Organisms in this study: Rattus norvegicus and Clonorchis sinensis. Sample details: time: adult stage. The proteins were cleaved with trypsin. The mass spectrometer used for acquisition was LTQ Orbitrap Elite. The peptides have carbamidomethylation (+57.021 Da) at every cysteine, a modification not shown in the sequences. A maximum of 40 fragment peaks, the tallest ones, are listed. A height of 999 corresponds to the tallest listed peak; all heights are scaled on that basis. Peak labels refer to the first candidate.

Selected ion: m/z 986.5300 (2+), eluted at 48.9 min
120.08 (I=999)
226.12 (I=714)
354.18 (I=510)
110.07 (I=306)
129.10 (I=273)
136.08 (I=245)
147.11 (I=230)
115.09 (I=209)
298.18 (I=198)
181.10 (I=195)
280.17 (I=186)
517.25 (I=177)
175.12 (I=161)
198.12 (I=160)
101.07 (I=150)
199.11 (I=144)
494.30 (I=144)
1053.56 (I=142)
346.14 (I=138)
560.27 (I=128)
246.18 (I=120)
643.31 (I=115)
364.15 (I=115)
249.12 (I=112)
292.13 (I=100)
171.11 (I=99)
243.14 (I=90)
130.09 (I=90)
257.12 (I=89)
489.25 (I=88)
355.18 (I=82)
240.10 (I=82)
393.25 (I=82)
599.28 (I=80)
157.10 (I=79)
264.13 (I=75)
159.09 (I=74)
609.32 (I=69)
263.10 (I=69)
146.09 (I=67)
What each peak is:
immonium Q: 101.07
immonium F: 120.08
a2: 129.10
y1-NH3: 130.09
immonium Y: 136.08
y1: 147.11
b2: 157.10
y2: 246.18
int(VPT-H2O): 280.17
int(VPT): 298.18
int(FDT-H2O): 346.14
int(PQQ): 354.18
int(FDT): 364.15
y3: 393.25
y4: 494.30
int(PQQY): 517.25
int(PTVFD): 560.27
y5: 609.32
y9: 1053.56
Best hit: GVFPQQYVPTVFDTFVK (0.90)
Mods: none; Precursor mass error: +15.8 ppm; Intensity explained: 57%; Bonds covered: 7 of 16; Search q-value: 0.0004; Order taken from the database: G1-V2, F3-V8, P9-F12